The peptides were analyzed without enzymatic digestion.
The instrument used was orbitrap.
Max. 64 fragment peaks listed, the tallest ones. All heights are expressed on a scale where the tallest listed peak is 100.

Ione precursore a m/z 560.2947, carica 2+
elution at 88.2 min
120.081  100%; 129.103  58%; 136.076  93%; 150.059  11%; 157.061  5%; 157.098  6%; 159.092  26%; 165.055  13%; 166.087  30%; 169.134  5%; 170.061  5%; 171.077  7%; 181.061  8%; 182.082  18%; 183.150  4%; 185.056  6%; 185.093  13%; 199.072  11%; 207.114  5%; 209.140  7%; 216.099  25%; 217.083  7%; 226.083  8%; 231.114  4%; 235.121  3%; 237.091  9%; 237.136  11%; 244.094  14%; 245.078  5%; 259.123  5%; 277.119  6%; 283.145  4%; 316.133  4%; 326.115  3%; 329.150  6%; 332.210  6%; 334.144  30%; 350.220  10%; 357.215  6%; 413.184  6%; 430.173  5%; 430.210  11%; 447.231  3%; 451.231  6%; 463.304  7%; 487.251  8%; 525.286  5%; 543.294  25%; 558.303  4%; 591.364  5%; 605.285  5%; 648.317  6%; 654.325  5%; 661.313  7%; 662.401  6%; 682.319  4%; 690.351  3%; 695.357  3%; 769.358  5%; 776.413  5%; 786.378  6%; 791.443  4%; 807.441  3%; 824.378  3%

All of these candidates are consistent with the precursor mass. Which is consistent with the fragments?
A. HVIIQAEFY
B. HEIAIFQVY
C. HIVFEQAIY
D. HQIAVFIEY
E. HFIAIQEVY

Best fit: A

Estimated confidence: 0.99
Peak assignments: imm F = 120.081 | imm Y = 136.076 | y1 = 182.082 | b2 = 237.136 | b3 = 350.220 | a2 = 209.140 | b4 = 463.304 | b3-H2O = 332.210 | b6 = 662.401 | y2 = 329.150 | b5 = 591.364 | b7 = 791.443
Probably co-isolated: NEWDKIPSM/2 at m/z 560.26, with y1 = 150.059 | y2 = 237.091 | b2 = 244.094 | y3 = 334.144 | b3 = 430.173 | y4 = 447.231 | y6 = 690.351 | b6 = 786.378